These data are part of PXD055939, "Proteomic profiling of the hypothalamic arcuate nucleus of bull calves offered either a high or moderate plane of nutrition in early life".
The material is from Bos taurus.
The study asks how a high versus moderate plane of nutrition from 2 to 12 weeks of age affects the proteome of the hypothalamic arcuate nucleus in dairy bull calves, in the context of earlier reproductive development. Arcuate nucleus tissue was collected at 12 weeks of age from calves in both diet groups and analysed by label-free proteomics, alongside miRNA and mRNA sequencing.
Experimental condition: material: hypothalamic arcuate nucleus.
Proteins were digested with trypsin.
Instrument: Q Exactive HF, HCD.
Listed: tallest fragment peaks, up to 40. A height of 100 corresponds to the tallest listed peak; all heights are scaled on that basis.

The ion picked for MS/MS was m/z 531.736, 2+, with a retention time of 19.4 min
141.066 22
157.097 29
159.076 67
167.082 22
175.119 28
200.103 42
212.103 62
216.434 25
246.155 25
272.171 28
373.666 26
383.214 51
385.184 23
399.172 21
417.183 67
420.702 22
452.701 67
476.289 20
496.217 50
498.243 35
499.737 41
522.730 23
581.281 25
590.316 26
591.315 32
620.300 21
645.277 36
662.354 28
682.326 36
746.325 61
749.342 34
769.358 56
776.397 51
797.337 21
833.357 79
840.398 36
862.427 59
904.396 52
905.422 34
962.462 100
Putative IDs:
* ASASTM(+15.99)DHAR - almost certain, 99%
PTMs: oxidation on M6
Formula: C40H67N15O17S
Share of listed intensity explained: 62%
Bonds covered: 9 of 9
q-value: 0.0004
From protein: Myelin basic protein (MBP, P02687)
Residues: 14-23
Neutral mass: 1061.457 Da
Termini: one end was not made by the enzyme
Interpreted peaks: 141.066 b2-H2O | 159.076 b2 | 175.119 y1 | 212.103 b3-H2O | 246.155 y2 | 373.666 y6++ | 383.214 y3 | 385.184 y7-CH4SO++ | 417.183 y7++ | 420.702 y8-CH4SO++ | 452.701 y8++ | 496.217 y9++ | 498.243 y4 | 499.737 parent-CH4SO++ | 522.730 parent-H2O++ | 581.281 y5-CH4SO | 645.277 y5 | 682.326 y6-CH4SO | 746.325 y6 | 769.358 y7-CH4SO | 833.357 y7 | 840.398 y8-CH4SO | 904.396 y8